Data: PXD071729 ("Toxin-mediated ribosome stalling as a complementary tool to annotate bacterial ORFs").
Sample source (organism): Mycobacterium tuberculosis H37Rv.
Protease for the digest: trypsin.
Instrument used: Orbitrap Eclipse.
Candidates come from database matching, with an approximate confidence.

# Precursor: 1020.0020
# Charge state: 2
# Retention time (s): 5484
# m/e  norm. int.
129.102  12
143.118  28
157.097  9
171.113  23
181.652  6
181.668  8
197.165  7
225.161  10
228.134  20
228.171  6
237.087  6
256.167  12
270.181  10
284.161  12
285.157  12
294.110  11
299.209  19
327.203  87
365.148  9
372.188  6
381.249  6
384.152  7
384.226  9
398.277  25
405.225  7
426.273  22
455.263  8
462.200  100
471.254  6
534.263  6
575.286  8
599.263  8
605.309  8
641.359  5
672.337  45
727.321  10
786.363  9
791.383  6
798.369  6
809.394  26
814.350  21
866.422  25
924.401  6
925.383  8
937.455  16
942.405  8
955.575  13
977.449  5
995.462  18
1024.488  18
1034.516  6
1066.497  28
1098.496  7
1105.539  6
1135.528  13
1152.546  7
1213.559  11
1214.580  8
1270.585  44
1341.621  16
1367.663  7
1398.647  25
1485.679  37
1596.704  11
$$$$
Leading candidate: AVVGVQSGAGFAEGHPLPAGW(+31.99)
Match probability: 0.90
Modifications: dioxidation on W21; Elemental formula: C92H135N25O28; Intensity explained: 74%; From protein: GMP reductase (guaB1, P9WKI3); Neutral mass: 2037.989 Da; Order taken from the database: A1-V2
Interpreted peaks:
462.20	y4
327.20	b4
672.34	y6
1270.59	y12
1485.68	y15
143.12	a2
1066.50	y10
809.39	y7
866.42	y8
398.28	a5
1398.65	y14
171.11	b2
426.27	b5
228.13	internal VQ
299.21	a4
995.46	y9
1341.62	y13
256.17	internal VVG
285.16	internal GVQ
129.10	internal VG-CO
294.11	y2
1213.56	y11
1596.70	y16-NH3
270.18	b3
384.23	internal VGVQ
157.10	internal VG
365.15	y3
575.29	y5
405.23	internal GHPL
1367.66	b15
372.19	internal GVQS
237.09	y1
798.37	y16-H2O 2+
641.36	b7
977.45	y9-H2O